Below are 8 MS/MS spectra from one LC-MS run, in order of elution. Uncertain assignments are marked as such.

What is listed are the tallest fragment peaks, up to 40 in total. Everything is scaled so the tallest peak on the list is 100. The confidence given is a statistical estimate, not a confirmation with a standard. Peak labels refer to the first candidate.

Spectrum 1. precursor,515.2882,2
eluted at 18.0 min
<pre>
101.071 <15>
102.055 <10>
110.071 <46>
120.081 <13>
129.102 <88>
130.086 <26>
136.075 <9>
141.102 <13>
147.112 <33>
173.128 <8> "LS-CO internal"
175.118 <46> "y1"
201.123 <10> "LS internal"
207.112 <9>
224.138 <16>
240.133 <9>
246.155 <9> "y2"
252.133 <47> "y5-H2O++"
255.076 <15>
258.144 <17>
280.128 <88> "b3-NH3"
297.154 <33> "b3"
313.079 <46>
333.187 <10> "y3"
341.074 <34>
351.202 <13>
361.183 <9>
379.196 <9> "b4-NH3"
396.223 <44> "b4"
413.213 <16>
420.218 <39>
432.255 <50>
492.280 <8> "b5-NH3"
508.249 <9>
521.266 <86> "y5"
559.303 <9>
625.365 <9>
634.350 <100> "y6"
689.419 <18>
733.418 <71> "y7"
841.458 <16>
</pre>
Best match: KGQ(-17.03)VLSTSAR, probability 75%; or other, probability 25%

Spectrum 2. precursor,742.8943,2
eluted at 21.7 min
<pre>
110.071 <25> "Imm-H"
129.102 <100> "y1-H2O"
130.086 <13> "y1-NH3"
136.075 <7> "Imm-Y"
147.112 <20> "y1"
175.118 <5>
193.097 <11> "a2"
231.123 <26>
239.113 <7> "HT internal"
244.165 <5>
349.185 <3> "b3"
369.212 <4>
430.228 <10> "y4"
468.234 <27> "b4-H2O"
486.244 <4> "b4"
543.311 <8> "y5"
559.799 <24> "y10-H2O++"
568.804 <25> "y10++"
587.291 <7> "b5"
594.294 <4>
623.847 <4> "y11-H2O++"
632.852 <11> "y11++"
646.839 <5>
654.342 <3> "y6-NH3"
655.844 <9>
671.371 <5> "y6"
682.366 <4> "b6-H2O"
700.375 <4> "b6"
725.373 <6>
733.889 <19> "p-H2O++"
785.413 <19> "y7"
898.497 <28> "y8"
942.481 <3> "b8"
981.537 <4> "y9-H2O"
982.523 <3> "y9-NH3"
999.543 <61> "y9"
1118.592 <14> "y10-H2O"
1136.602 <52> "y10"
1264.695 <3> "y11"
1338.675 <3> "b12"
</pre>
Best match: GYKHTLNQID(-18.01)SVK, probability 60%; or GYKHTLNQIDS(-18.01)VK, probability 25%
Same sequence; the site is what is uncertain.

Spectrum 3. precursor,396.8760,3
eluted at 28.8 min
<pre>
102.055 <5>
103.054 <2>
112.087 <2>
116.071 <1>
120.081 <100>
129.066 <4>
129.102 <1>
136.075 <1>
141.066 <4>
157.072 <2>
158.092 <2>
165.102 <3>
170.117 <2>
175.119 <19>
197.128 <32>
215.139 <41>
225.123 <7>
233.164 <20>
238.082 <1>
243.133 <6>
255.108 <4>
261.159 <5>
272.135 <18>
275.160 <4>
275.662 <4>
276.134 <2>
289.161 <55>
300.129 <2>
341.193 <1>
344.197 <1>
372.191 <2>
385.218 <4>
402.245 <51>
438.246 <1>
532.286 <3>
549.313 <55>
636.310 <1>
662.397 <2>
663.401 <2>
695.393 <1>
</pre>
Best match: unassigned

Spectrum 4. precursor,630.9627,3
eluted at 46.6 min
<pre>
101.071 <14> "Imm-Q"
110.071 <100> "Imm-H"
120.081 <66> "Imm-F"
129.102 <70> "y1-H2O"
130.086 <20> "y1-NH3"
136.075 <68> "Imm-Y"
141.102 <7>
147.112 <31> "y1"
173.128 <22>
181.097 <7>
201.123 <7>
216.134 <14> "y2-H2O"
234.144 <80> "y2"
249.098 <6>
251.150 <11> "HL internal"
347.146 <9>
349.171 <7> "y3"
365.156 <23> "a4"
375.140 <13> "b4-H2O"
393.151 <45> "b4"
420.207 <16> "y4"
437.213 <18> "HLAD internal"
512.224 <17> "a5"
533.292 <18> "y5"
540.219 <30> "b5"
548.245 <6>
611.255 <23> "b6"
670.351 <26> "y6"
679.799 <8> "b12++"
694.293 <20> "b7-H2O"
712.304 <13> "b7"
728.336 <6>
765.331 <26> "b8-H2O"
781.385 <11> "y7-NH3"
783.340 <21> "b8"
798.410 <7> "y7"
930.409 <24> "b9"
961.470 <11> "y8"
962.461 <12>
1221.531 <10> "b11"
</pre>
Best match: AN(-17.03)SHFATAFYQHLADSK, probability 70%; or other, probability 30%

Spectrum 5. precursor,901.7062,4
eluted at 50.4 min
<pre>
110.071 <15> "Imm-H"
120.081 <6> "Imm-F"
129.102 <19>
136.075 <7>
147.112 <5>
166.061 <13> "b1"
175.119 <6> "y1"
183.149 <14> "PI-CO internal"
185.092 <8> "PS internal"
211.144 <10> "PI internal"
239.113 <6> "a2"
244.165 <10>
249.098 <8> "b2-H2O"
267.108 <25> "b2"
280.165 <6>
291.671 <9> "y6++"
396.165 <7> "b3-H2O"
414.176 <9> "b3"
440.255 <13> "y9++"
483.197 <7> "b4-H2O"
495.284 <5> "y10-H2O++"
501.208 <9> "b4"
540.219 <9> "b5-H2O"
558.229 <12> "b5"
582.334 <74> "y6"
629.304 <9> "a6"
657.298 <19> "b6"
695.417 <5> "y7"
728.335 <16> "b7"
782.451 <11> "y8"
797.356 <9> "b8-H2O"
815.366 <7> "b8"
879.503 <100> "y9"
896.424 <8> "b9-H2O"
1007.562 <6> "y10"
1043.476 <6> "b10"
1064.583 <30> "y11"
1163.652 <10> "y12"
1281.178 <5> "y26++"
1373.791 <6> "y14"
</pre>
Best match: (+27.99)-HTFSGVASVESSSGEAFHVGKTPIVGQPSIPGGPVR, probability 90%
Precursor mass error: -4.5 ppm
Intensity explained: 92%
Cleavages seen: 18 of 35

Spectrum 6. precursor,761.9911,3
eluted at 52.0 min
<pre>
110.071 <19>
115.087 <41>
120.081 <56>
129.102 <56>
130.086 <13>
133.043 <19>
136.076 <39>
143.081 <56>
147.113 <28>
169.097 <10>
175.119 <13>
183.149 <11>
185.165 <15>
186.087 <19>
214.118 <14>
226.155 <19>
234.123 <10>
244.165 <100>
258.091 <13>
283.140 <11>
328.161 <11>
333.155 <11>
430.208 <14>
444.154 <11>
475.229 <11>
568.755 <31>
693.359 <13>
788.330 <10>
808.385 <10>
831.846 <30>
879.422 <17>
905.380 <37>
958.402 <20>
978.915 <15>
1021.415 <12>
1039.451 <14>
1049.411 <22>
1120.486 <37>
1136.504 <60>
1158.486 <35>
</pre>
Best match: no peptide assigned

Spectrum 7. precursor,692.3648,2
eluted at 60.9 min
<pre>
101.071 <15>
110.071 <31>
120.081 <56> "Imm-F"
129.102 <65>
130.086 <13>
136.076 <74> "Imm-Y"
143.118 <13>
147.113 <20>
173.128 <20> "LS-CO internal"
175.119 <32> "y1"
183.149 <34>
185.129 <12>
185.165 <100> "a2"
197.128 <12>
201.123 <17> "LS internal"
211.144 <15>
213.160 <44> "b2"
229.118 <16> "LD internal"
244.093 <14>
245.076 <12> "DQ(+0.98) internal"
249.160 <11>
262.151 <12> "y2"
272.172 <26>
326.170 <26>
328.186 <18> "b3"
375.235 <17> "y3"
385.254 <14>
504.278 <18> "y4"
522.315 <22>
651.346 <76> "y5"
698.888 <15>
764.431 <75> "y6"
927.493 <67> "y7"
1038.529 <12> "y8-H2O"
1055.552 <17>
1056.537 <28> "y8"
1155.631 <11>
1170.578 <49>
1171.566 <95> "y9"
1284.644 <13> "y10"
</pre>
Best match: VLDQ(+0.98)YIFELSR, probability 50%; or VLDQYIFELSR isolated at M+1, probability 45%
Deamidation and a 13C precursor both add about 1 Da.

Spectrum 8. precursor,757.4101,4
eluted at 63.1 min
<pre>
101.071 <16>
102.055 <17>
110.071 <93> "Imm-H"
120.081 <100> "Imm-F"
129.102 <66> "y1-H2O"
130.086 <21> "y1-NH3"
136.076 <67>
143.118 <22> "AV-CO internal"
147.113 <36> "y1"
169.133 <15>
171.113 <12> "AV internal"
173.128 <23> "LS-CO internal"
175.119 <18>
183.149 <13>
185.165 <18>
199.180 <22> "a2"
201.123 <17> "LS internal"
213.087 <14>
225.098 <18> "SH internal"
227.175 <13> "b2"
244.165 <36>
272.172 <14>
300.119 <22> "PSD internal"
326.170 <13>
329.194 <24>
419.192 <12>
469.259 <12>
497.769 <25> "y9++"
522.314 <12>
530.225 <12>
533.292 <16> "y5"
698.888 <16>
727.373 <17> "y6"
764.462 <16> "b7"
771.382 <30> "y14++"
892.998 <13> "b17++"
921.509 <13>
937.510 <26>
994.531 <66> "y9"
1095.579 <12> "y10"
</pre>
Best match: LLSHSLLVTLASHLPSDFTPAVH(+57.02)ASLDK, probability 40%; or other, probability 60%

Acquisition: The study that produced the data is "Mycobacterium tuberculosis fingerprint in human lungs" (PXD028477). Species listed for the study: Homo sapiens and Mycobacterium tuberculosis H37Rv. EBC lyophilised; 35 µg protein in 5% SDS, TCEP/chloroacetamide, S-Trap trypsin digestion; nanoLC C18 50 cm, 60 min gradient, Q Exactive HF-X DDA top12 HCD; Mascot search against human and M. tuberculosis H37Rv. Recorded for this sample: material: exhaled breath condensate; extract: total protein, trypsin digest. The digestion used trypsin. The mass spectrometer was Q Exactive HF-X.